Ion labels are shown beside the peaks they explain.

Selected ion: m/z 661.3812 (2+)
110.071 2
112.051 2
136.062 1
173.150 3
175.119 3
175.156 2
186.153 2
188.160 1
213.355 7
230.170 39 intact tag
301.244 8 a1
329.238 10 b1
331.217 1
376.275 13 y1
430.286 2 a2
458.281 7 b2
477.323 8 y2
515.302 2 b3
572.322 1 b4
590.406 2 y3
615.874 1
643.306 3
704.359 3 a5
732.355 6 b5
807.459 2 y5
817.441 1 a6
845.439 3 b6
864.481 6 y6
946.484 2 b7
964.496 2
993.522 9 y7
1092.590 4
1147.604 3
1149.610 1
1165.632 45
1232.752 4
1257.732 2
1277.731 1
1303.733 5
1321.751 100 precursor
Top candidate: [TMT6plex]-VEGGC[Carbamidomethyl]ITK[TMT6plex] (0.80); alternatively [TMT6plex]-VEGGC[Carbamidomethyl]LTK[TMT6plex] (0.20)
These differ only by I and L, which have the same mass.

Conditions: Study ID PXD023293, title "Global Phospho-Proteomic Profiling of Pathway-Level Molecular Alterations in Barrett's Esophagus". The sample analysed here came from Homo sapiens. Experimental condition: material: esophageal biopsy; multiplexed: Barrett's esophagus, paired adjacent normal and non-Barrett's control biopsies. Enzyme used for proteolysis: trypsin. Instrument = Q Exactive HF-X. Processing: isotope clusters collapsed and converted to charge 1; other peaks left as measured.